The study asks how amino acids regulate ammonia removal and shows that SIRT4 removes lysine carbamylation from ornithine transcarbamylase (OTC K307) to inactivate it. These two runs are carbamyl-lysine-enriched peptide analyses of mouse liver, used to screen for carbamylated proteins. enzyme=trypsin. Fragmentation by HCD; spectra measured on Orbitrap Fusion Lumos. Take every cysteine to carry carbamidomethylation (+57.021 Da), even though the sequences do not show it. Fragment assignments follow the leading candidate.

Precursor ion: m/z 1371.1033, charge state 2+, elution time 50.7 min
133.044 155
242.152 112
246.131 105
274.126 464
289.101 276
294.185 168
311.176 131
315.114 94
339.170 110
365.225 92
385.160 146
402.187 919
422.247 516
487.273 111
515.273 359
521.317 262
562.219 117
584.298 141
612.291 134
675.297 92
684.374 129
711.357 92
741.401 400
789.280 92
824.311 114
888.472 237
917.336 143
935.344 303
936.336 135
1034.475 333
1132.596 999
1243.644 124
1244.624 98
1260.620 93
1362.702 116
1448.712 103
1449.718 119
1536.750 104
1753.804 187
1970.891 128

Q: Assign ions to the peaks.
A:
| m/z | ion |
|---|---|
| 294.185 | y2 |
| 365.225 | y3 |
| 422.247 | y4 |
| 521.317 | y5 |
| 684.374 | y6 |
| 741.401 | y7 |
| 888.472 | y8 |
| 1132.596 | y10 |
| 1260.620 | y11 |
| 1448.712 | y13 |
| 274.126 | b2 |
| 402.187 | b3 |
| 515.273 | b4 |
| 675.297 | b5 |
| 1243.644 | y11-17 |
| 385.160 | b3-17 |
| 246.131 | a2 |
| 487.273 | a4 |
| 242.152 | int. QL |
| 289.101 | int. CQ |
| 315.114 | int. CPG |
| 562.219 | int. CQLC |
| 612.291 | int. PFFGY |
| 711.357 | int. PFFGYV |
| 133.044 | immonium C(cam) |
| 1449.718 | y13 M+1 |

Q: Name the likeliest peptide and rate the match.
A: LCQLCPGCGCSSTQPFFGYVGAFK (confidence 99%)

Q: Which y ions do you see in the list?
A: y2, y3, y4, y5, y6, y7, y8, y10, y11 and y13.

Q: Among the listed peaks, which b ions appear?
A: b2, b3, b4 and b5.